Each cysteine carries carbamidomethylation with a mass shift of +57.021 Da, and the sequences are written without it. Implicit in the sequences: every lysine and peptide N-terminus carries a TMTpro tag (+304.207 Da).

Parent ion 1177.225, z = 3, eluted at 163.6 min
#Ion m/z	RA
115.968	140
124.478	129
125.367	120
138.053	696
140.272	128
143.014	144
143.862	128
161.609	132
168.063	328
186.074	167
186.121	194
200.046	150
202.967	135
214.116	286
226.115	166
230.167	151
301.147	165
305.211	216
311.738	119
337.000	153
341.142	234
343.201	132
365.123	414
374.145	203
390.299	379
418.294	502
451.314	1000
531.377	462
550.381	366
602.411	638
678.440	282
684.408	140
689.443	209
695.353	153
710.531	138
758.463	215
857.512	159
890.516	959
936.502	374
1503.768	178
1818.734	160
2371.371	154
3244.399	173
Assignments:
ion	m/z
y1 +K	451.31
y2 +V	550.38
y3 +Q	678.44
y5 +PD	890.52
b1 +I	418.29
b2 +L	531.38
b3 +A	602.41
b4 +S	689.44
b6 +SC	936.50
b5-H2O	758.46
a1	390.30
internal VN-CO	186.12
internal VN	214.12
internal SVN	301.15
internal PDQ	341.14
internal CGF	365.12
internal NVC	374.15
intact tag	305.21
Call: ILASSCCS(ph)SNILGSVNVCGFEPDQVK [about even]; alternatively ILASSCCSS(ph)NILGSVNVCGFEPDQVK [less likely]; alternatively ILASSCCSSNILGS(ph)VNVCGFEPDQVK [less likely]
Protein: Outer dense fiber protein 1 (ODF1, Q14990)
Residues: 115-140

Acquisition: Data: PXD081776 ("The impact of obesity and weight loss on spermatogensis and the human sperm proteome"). The biological material was derived from Homo sapiens. Cleaved with trypsin. The mass spectrometer used was Q Exactive, with HCD as the fragmentation method.